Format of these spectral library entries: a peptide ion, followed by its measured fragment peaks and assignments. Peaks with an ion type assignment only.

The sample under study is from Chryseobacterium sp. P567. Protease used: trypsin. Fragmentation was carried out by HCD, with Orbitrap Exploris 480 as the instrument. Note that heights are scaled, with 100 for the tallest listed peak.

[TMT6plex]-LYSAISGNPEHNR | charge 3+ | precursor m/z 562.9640
110.071 26 imm H
136.076 17 imm Y
145.061 4 internal SG
172.072 2 internal GN
175.119 12 y1
183.112 4 internal IS-H2O
199.107 5 internal PE-CO
201.124 3 internal IS
213.614 5 y3++
227.103 4 internal PE
230.170 15 cleaved tag
252.109 2 internal HN
259.104 4 internal SGN
269.131 2 y4-H2O++
272.136 4 y2-NH3
289.162 9 y2
315.259 5 a1
317.657 3 y5-H2O++
326.662 29 y5++
343.254 15 b1
364.162 3 internal PEH
409.195 6 y3-NH3
426.221 36 y3
455.711 2 y8++
478.206 2 internal NPEH
506.318 16 b2
537.251 3 y4-H2O
555.263 17 y4
565.354 4 a3
575.339 18 b3-H2O
593.350 47 b3
634.307 4 y5-H2O
635.290 7 y5-NH3
636.392 16 a4
646.376 13 b4-H2O
652.316 64 y5
664.387 100 b4
749.334 2 y6-NH3
749.472 4 a5
766.358 7 y6
777.470 23 b5
806.352 3 y7-NH3
823.378 15 y7
846.494 2 b6-H2O
864.500 8 b6
893.390 6 y8-NH3
903.516 5 b7-H2O
910.411 29 y8
921.526 8 b7
1007.574 3 a8
1023.499 2 y9
1035.567 5 b8
Certainty: 0.99

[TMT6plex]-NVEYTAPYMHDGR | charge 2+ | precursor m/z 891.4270
110.071 26 imm H
112.087 3 imm R-NH3
158.092 3 y1-NH3
175.119 12 y1
215.114 4 y2-NH3
230.170 44 cleaved tag
232.140 100 y2
233.128 4 internal PY-CO
253.093 6 internal HD
261.123 5 internal PY
269.107 6 internal MH
316.218 13 a1
330.140 4 y3-NH3
344.213 62 b1
347.167 10 y3
384.133 3 internal MHD
415.286 24 a2
443.282 25 b2
467.200 8 y4-NH3
484.226 10 y4
529.224 3 internal PYMH
544.329 10 a3
572.323 48 b3
598.242 4 y5-NH3
615.265 5 y5
644.248 12 internal PYMHD
707.392 10 a4
735.387 25 b4
775.859 8 b11++
804.371 4 b12++
808.439 5 a5
818.423 8 b5-H2O
836.434 31 b5
858.350 10 y7-NH3
875.382 32 y7
879.476 4 a6
882.420 12 p-H2O++
882.913 32 p-NH3++
889.461 12 b6-H2O
907.471 44 b6
946.417 15 y8
1004.523 3 b7
1030.443 2 y9-NH3
1047.466 23 y9
1139.596 5 a8
1167.588 19 b8
1210.530 31 y10
1270.633 4 a9
1298.623 14 b9
1321.563 3 y11-H2O
1339.572 29 y11
1435.683 3 b10
1438.639 17 y12
1550.712 14 b11
Certainty: 0.99

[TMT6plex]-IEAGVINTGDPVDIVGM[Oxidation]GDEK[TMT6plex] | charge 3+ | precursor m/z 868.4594
169.133 28 internal PV-CO
185.092 3 internal DP-CO
197.128 13 internal PV
198.087 3 internal NT-H2O
201.123 7 internal DI-CO
205.064 4 internal GM[Oxidation]
213.086 2 internal DP
216.098 8 internal NT
228.134 6 internal IN
229.118 5 internal DI
230.170 16 cleaved tag
256.093 2 internal TGD-H2O
274.103 9 internal TGD
312.155 100 internal DPV
315.259 3 a1
343.254 8 b1
376.276 23 y1
380.705 3 y5-CH4SO++
388.146 12 internal NTGD
409.216 2 y6-CH4SO++
412.705 4 y5++
425.239 16 internal PVDI
427.182 10 internal DPVD
441.215 2 y6++
458.750 2 y7-CH4SO++
472.296 13 b2
487.307 4 y2-H2O
490.750 3 y7++
505.319 36 y2
524.307 3 internal PVDIV
543.333 11 b3
600.356 26 b4
620.344 10 y3
671.428 16 a5
677.366 48 y4
699.423 88 b5
702.866 4 y11++
760.403 12 y5-CH4SO
784.512 2 a6
812.507 66 b6
817.424 79 y6-CH4SO
824.401 11 y5
863.412 3 y6-H2O
881.422 61 y6
898.560 2 a7
916.492 34 y7-CH4SO
926.551 29 b7
980.491 28 y7
999.599 2 a8
1009.583 2 b8-H2O
1027.597 12 b8
1029.575 8 y8-CH4SO
1066.607 2 b9-H2O
1084.618 12 b9
1093.577 6 y8
1144.604 13 y9-CH4SO
1181.637 7 b10-H2O
1182.624 11 b10-NH3
1199.645 99 b10
1208.600 11 y9
1340.729 5 y11-CH4SO
1395.768 3 b12
1404.718 5 y11
1510.795 8 b13
Certainty: 0.99

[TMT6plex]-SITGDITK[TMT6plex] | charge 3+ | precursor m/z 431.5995
159.077 2 internal TG
173.055 3 internal GD
187.144 2 internal IT-CO
215.139 2 internal IT
230.171 16 cleaved tag
239.165 3 y2++
274.104 3 internal TGD
286.702 1 y3-H2O++
289.207 2 a1
317.202 11 b1
344.214 2 y4-H2O++
359.250 1 y1-NH3
376.276 56 y1
402.292 5 a2
412.276 2 b2-H2O
459.313 5 y2-H2O
477.323 84 y2
503.338 1 a3
513.323 3 b3-H2O
531.334 12 b3
570.345 2 b4-H2O
572.397 3 y3-H2O
588.355 16 b4
590.408 5 y3
685.373 2 b5-H2O
687.426 1 y4-H2O
703.382 100 b5
762.452 1 y5
816.466 3 b6
Certainty: 0.98